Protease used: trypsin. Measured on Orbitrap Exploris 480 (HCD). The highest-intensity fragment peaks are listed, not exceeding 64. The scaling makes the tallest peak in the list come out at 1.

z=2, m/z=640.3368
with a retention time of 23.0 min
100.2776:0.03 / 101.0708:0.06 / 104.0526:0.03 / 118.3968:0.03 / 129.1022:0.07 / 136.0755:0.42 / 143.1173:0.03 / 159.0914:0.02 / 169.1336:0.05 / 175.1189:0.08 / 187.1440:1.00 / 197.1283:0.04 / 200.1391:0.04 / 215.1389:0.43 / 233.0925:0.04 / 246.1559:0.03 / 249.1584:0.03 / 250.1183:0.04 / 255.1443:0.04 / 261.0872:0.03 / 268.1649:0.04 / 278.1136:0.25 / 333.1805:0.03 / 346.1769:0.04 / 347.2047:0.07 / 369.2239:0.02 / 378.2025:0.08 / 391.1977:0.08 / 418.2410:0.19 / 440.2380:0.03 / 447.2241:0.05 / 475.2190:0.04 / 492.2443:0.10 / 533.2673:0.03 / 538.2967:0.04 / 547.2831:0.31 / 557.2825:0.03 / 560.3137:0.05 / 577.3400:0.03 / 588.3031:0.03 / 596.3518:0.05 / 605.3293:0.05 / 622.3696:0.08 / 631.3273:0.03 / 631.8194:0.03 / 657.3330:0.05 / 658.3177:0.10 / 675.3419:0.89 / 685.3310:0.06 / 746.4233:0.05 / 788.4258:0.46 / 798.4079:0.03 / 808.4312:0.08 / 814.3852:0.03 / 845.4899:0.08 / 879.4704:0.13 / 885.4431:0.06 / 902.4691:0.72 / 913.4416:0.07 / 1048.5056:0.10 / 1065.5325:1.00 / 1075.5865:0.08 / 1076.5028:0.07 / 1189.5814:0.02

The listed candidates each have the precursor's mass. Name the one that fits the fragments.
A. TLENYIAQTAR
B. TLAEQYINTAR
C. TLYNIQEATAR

TLYNIQEATAR (C).

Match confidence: 0.99
Labelled peaks: y1 +R (175.1189); y2 +A (246.1559); y3 +T (347.2047); y4 +A (418.2410); y5 +E (547.2831); y6 +Q (675.3419); y7 +I (788.4258); y8 +N (902.4691); y9 +Y (1065.5325); y9^2 (533.2673); b2 +TL (215.1389); b3 +Y (378.2025); b4 +N (492.2443); b5 +I (605.3293); y6-H2O (657.3330); y6-NH3 (658.3177); y8-NH3 (885.4431); y9-NH3 (1048.5056); b2-H2O (197.1283); b4-NH3 (475.2190); b5-NH3 (588.3031); a2 (187.1440); precursor-H2O^2 (631.3273); precursor-NH3^2 (631.8194); internal YN-CO (250.1183); internal YN (278.1136); internal LYN (391.1977); immonium Q (101.0708); immonium Y (136.0755)
Likely interfering peptide: ATIANKFVPVAGGSAFKNK [z=3] - b7 (746.4233); y8 (808.4312); b8 (845.4899); y9 (879.4704); y11 (1075.5865)